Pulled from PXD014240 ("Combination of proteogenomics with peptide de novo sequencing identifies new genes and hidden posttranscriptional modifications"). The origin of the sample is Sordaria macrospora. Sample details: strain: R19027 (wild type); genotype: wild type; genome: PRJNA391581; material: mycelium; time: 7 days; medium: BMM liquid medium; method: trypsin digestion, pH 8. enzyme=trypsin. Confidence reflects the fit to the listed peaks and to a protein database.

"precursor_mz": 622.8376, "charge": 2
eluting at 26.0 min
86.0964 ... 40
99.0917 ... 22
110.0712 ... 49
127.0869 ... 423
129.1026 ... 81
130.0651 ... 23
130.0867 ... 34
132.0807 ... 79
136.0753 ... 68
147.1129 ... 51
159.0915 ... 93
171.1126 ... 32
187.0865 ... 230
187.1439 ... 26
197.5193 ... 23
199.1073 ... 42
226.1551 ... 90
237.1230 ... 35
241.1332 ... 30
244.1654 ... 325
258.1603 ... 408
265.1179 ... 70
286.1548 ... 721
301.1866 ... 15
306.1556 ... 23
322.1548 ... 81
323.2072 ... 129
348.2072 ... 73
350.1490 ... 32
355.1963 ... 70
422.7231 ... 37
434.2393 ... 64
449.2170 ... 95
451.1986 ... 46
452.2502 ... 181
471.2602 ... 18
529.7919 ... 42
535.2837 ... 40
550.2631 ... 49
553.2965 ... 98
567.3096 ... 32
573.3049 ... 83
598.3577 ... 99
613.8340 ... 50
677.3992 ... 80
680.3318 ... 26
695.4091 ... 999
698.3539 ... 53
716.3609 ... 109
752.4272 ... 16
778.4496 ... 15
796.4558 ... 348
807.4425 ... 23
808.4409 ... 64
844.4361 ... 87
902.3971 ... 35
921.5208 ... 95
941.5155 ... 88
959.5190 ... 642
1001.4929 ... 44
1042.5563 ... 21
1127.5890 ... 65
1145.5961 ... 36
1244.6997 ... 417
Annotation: y1 +K = 147.1129, y2 +P = 244.1654, y5 +PKE = 598.3577, y6 +P = 695.4091, y6++ = 348.2072, y7 +T = 796.4558, y8 +Y = 959.5190, y9 +W = 1145.5961, y9++ = 573.3049, b2 +VW = 286.1548, b3 +Y = 449.2170, b4 +T = 550.2631, y1-H2O = 129.1026, y1-NH3 = 130.0867, y2-H2O = 226.1551, y3-H2O = 355.1963, y6-H2O = 677.3992, y7-H2O = 778.4496, y8-H2O = 941.5155, y8-H2O++ = 471.2602, y9-H2O = 1127.5890, a2 = 258.1603, parent-H2O++ = 613.8340, int. TP-CO = 171.1126, int. TP = 199.1073, int. YT-CO = 237.1230, int. YT = 265.1179, int. WY-CO = 322.1548, int. PPK = 323.2072, int. WY = 350.1490, int. WYT = 451.1986, int. PPKE = 452.2502, immonium Y = 136.0753, immonium W = 159.0915
Best candidate: VWYTPPKEPK (99%)
Modifications: none
Formula: C61H89N13O15
Mass error: +0.4 ppm
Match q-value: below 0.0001
Taxon: Sordaria macrospora
Precursor neutral mass: 1243.661 Da